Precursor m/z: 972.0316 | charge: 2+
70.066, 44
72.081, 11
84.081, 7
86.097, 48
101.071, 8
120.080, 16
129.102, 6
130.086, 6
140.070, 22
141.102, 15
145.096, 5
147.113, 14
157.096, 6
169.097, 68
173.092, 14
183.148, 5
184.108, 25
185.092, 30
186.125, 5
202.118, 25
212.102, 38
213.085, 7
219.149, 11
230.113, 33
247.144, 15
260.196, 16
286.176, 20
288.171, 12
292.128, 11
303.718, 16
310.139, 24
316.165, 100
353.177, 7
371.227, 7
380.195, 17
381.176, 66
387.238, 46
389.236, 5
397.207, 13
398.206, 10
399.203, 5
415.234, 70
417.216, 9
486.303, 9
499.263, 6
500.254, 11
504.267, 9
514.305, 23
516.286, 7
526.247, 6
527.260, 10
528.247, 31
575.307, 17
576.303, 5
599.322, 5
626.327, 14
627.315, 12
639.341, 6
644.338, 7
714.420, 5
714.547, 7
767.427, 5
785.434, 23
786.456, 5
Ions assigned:
y_1: 147.113
y_2: 260.196
y_3: 389.236
y_4: 504.267
y_5: 575.307
y_7: 785.434
b_2: 230.113
b_4: 398.206
b_6: 644.338
y_1-H2O: 129.102
y_1-NH3: 130.086
y_3-H2O: 371.227
y_7-H2O: 767.427
b_2-H2O: 212.102
b_2-NH3: 213.085
b_3-NH3: 310.139
b_4-H2O: 380.195
b_4-NH3: 381.176
b_5-H2O: 527.260
b_5-NH3: 528.247
b_6-H2O: 626.327
b_6-NH3: 627.315
a_1: 101.071
a_2: 202.118
int PA-CO: 141.102
int PA: 169.097
int FV-CO: 219.149
int FV: 247.144
int VVS: 286.176
int PAF: 316.165
int PIAD: 397.207
int PAFV: 415.234
int TPAF: 417.216
int PAFVV: 514.305
int PIADE: 526.247
imm. P: 70.066
imm. V: 72.081
imm. K-NH3: 84.081
imm. L/I: 86.097
imm. F: 120.080
Sequence: QTPAFVVSTNLPIADELK (confidence 99%)
Mods: none | Chemical formula: C88H143N21O28 | Calculated monoisotopic mass: 1942.0411 Da | Mass error: +3.9 ppm | Bonds covered: 9 of 17 | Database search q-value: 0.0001 | Protein match: HPr kinase/phosphorylase (hprK, A0A3F3H8E9) | Location: 84-101 | Neutral mass: 1942.049 Da | Order taken from the database: Q1-T2, P3-A4, F5-V6, V7-L11, P12-I13

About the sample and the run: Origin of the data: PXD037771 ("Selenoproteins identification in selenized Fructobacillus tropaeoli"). The biological material was derived from Fructobacillus tropaeoli. Cell-free extract separated by SEC (Superdex 200) with ICP-MS detection of Se; main peak collected, reduced (DTT), alkylated (iodoacetamide), trypsin digested on filter; nanoLC C18 90 min gradient, Q Exactive HF MS/MS. Experimental condition: strain: CRL 2034; material: cell-free extract; medium: MRSf; time: 24 h growth; extract: size-exclusion chromatography selenium peak fraction, trypsin digest. Digestion of the proteins employed trypsin. Peptides were fragmented with HCD and the spectra were recorded on Q Exactive HF.